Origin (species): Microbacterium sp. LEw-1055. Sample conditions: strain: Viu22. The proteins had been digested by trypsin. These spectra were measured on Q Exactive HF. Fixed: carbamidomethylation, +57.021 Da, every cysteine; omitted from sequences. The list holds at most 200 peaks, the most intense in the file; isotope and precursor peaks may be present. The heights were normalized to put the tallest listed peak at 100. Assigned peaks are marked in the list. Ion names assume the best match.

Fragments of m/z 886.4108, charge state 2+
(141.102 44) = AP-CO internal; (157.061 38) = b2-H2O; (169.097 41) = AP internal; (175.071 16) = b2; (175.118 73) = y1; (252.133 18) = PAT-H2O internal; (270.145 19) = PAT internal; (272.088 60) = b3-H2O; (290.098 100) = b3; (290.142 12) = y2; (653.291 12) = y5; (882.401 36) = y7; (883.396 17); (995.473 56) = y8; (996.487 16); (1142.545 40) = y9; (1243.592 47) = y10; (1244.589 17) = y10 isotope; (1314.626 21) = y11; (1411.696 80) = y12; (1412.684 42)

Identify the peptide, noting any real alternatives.
SSDAPATFLTQEAYDR, secure

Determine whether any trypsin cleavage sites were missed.
Zero missed sites.